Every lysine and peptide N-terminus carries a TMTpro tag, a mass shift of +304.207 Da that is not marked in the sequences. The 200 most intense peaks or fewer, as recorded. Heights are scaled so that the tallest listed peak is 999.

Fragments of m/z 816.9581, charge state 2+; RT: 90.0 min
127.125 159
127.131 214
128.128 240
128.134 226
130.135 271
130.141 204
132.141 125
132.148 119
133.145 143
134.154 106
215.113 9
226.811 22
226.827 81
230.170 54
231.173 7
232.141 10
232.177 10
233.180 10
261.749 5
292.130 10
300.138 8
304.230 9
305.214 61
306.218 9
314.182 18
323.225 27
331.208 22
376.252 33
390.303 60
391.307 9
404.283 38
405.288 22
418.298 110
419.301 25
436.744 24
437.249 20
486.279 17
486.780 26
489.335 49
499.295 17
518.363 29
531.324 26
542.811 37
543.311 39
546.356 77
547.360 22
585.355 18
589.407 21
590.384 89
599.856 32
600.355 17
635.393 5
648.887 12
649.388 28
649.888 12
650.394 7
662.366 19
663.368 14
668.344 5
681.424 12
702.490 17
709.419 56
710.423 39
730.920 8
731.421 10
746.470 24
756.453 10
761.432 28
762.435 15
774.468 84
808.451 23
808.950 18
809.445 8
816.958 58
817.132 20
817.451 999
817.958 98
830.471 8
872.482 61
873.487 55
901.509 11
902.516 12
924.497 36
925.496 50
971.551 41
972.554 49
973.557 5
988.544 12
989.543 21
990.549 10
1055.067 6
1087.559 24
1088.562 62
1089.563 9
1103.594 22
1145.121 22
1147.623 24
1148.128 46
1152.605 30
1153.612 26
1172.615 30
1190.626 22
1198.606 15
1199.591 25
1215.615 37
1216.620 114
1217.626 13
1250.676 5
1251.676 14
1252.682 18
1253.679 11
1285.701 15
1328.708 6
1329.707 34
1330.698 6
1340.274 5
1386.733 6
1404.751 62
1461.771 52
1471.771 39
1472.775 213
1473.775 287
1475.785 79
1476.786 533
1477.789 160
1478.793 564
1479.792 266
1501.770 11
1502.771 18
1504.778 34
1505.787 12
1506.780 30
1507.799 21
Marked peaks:
reporter 127.125
reporter 127.131
reporter 128.128
reporter 128.134
reporter 130.135
reporter 130.141
reporter 132.141
reporter 132.148
reporter 133.145
reporter 134.154
y2-NH3 215.113
y2 232.141
whole tag 305.214
whole tag isotope 306.218
y3-NH3 314.182
y3 331.208
a1 390.303
a1 isotope 391.307
b1 418.298
b1 isotope 419.301
a2 518.363
y5 531.324
b2 546.356
b2 isotope 547.360
y6 662.366
y6 isotope 663.368
a3 681.424
b3 709.419
b3 isotope 710.423
y7 761.432
y7 isotope 762.435
parent-NH3++ 808.451
parent-NH3++ isotope 808.950
parent-NH3++ 2nd isotope 809.445
parent++ 816.958
b4 872.482
b4 isotope 873.487
y8 924.497
b5 971.551
b5 isotope 972.554
b5 2nd isotope 973.557
y9 1087.559
y10 1215.615
Candidate sequences: {"LQYYVMSIVGR": "moderate, 80%", "LQYYVMSLVGR": "very weak, 20%"}
The I/L forms fit the peaks equally well.
Measured neutral mass: 1631.902 Da

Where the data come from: Sample from Bdellovibrio bacteriovorus HD100. Conditions of this sample: strain: HD100 and K-12 MG1655; material: cell pellet; genotype: wild type; medium: Ca/HEPES buffer. enzyme=trypsin. Acquisition instrument: Orbitrap Fusion Lumos.